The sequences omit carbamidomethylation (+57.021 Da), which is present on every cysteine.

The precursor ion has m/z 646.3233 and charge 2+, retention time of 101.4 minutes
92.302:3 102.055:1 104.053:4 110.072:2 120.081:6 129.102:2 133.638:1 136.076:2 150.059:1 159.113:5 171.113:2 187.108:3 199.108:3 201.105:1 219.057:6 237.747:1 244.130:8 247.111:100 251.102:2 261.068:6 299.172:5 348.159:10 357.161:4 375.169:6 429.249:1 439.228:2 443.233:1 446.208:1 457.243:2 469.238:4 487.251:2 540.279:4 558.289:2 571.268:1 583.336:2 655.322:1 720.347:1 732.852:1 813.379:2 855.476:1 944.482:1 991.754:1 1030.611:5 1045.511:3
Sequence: VM[Oxidation]TASGSSSPVPR (possible)
Labelled peaks:
92.302 3 ?
102.055 1 ?
104.053 4 imm M
110.072 2 ?
120.081 6 ?
129.102 2 ?
133.638 1 ?
136.076 2 ?
150.059 1 ?
159.113 5 ?
171.113 2 ?
187.108 3 ?
199.108 3 ?
201.105 1 ?
219.057 6 ?
237.747 1 ?
244.130 8 ?
247.111 100 b2+
251.102 2 ?
261.068 6 ?
299.172 5 ?
348.159 10 b3+
357.161 4 ?
375.169 6 ?
429.249 1 ?
439.228 2 ?
443.233 1 ?
446.208 1 ?
457.243 2 ?
469.238 4 ?
487.251 2 ?
540.279 4 ?
558.289 2 ?
571.268 1 ?
583.336 2 ?
655.322 1 ?
720.347 1 ?
732.852 1 ?
813.379 2 ?
855.476 1 ?
944.482 1 y10+
991.754 1 ?
1030.611 5 ?
1045.511 3 y11+

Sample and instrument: This sample is of Mus musculus origin. Proteolytic enzyme: trypsin. Instrument and fragmentation method: Q Exactive, HCD.